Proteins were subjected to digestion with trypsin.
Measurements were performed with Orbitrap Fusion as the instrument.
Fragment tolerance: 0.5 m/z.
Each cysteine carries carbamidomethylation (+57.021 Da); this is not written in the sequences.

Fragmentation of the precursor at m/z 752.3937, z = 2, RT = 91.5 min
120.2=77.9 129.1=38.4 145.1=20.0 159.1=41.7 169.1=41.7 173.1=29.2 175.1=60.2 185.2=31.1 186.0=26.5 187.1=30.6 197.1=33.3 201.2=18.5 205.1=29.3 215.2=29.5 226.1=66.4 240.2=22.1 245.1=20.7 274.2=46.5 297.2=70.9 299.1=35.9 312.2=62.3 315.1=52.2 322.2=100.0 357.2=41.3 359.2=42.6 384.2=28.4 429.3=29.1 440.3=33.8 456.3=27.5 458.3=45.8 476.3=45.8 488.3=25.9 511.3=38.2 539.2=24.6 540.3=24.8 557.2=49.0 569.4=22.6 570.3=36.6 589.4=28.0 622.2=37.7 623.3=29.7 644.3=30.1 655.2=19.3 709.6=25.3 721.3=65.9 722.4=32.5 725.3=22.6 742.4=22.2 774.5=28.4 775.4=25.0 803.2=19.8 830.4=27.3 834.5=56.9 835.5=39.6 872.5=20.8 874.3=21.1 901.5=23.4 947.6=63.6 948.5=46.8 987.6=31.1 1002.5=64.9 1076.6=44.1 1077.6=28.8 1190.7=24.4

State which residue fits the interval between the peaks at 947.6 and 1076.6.
The spacing comes out at 129.0. That corresponds to glutamate (E), residue mass 129.0.

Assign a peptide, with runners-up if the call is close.
EGQLELLVANDFR
Conf.: 99%

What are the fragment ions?
175.1 y1, 322.2 y2, 622.2 y5, 721.3 y6, 834.5 y7, 947.6 y8, 1076.6 y9, 187.1 b2, 315.1 b3, 557.2 b5, 169.1 b2-H2O, 297.2 b3-H2O, 539.2 b5-H2O, 540.3 b5-NH3, 159.1 a2, 120.2 immonium F, 722.4 y6 13C, 835.5 y7 13C, 948.5 y8 13C, 1077.6 y9 13C